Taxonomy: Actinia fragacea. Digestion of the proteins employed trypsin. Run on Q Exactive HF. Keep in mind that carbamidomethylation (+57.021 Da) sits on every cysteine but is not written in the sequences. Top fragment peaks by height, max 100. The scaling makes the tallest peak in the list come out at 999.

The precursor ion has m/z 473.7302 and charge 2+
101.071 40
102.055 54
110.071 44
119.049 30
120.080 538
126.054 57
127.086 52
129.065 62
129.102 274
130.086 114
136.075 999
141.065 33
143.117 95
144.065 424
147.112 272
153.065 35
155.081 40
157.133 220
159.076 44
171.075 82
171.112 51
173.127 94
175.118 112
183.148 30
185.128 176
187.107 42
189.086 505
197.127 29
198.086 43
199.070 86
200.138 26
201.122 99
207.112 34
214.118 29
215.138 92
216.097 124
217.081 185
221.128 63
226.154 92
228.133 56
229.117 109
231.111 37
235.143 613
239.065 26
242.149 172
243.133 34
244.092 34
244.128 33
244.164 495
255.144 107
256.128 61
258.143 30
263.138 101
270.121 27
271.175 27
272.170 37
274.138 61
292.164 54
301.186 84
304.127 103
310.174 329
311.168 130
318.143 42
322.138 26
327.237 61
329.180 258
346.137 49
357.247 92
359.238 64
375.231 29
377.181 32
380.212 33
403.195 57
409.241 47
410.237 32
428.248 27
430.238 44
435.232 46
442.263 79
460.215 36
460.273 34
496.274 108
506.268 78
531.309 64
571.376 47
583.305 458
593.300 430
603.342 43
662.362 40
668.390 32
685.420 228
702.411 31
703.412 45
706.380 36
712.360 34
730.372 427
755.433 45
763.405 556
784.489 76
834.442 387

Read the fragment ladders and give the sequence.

Given a precursor m/z of 473.7302 and a charge of 2+, the neutral mass equals 945.446 Da.

Reading from the C-terminal end, the y series starts at water plus a proton (19.018):
y1 147.112: +128.094 = K
y2 310.174: +163.062 = Y
y3 409.241: +99.067 = V
y4 496.274: +87.033 = S
y5 583.305: +87.031 = S
y6 730.372: +147.067 = F
Gap from the last y ion to MH+: 216.08 = perhaps D + T, or E + S (order unknown)

Reading, N- to C-terminus: [gap 216.08]FSSVYK (unresolved stretches are given as masses).

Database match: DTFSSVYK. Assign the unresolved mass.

216.08: DT, 216.075 by calculation
Peptide mass: 945.444 Da (calculated).

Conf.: confident, 99%
Annotated peaks: 120.080 -> imm. F, 129.102 -> y1-H2O, 130.086 -> y1-NH3, 136.075 -> imm. Y, 147.112 -> y1, 189.086 -> a2, 199.070 -> b2-H2O, 217.081 -> b2, 256.128 -> internal SSV-H2O, 274.138 -> internal SSV, 292.164 -> y2-H2O, 304.127 -> internal FSS-H2O, 310.174 -> y2, 322.138 -> internal FSS, 346.137 -> b3-H2O, 409.241 -> y3, 496.274 -> y4, 583.305 -> y5, 712.360 -> y6-H2O, 730.372 -> y6